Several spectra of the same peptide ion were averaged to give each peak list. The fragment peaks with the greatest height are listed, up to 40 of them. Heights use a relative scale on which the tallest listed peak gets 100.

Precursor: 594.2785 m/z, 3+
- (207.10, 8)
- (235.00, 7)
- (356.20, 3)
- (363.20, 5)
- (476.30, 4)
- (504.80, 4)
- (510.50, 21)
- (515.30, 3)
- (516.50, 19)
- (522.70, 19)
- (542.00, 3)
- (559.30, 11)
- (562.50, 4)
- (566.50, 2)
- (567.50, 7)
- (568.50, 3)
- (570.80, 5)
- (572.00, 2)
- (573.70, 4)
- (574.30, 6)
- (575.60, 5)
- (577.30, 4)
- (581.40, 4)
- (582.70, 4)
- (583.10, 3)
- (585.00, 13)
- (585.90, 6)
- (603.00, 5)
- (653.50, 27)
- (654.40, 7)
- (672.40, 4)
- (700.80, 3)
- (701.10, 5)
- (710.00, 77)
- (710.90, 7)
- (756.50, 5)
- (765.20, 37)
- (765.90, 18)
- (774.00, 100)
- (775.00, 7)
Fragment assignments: 207.10 -> a2; 235.00 -> b2; 363.20 -> b3; 476.30 -> b4; 510.50 -> y13-H2O^3; 516.50 -> y13^3; 559.30 -> b5-H2O; 577.30 -> b5; 585.00 -> b10^2; 603.00 -> y10^2; 653.50 -> y11^2; 710.00 -> y12^2; 774.00 -> y13^2
Best match: AYQLTPEFM(ox)AAHEEK
Certainty: highly likely, 90%
Molecular formula: C79H117N19O26S
Calculated mass: 1779.8138 Da
Share of listed intensity explained: 62%
From protein: Eukaryotic translation initiation factor 3 subunit H (eif3h, Q9UT48)
Protein's organism: Schizosaccharomyces pombe
Stretches of unproven order: A1-Y2, P6-A10, A11-K15

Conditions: Organism: Schizosaccharomyces pombe. Ion dissociation was performed by CID. The fragment scans are low resolution (about ±0.5 m/z).